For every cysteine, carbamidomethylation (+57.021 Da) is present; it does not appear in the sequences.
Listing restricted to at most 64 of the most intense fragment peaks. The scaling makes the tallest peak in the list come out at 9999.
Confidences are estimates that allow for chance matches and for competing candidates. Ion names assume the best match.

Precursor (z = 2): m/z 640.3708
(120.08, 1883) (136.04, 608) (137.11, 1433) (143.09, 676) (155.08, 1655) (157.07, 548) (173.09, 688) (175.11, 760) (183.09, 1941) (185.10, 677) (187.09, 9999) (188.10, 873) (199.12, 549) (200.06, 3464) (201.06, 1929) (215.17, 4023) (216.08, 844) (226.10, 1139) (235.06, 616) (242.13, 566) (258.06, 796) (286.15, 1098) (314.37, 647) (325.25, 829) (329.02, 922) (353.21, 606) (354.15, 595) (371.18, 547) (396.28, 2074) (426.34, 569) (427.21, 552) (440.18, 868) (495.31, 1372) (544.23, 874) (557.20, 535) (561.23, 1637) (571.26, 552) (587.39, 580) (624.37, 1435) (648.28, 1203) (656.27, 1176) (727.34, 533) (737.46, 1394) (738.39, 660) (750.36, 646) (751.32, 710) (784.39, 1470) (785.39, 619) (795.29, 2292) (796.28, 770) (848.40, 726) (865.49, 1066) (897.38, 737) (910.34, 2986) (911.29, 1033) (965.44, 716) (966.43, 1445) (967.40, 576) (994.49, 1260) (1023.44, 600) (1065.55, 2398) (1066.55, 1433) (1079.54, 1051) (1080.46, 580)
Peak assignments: {"y1 +K[Label:13C(6)15N(2)]": 155.08, "y2 +A": 226.10, "y4 +GI": 396.28, "y5 +V": 495.31, "y6 +E": 624.37, "y7 +L": 737.46, "y8 +Q": 865.49, "y9 +E": 994.49, "y10 +A": 1065.55, "b2 +TL": 215.17, "b3 +A": 286.15, "b6 +EQL": 656.27, "b7 +E": 785.39, "y1-H2O": 137.11, "y8-NH3": 848.40, "a2": 187.09, "a3": 258.06, "y7+i": 738.39, "y10+i": 1066.55}
Sequences that fit:
- TLAEQLEVGIAK[Label:13C(6)15N(2)] 0.99
PTMs: a heavy SILAC label on K12 | Chemical formula: C50[13C]6H98N12[15N]2O19 | Calculated monoisotopic mass: 1278.7275 Da | Precursor error: -0.3 ppm | Explained intensity: 45% | Bond coverage: 9 of 11 | Source protein: Protein unc-13 homolog D (UNC13D, Q70J99) | Residues: 762-773 | Organism: Homo sapiens | Order taken from the database: T1-L2, G9-I10

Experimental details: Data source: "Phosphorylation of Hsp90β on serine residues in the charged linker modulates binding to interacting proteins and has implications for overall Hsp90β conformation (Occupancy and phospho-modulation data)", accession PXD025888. Origin (species): Homo sapiens. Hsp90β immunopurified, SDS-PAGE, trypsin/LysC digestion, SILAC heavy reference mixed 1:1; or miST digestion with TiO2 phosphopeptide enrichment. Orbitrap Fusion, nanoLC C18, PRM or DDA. MS/MS acquired on Orbitrap Fusion. Low-resolution MS/MS; allow 0.5 m/z on fragment masses.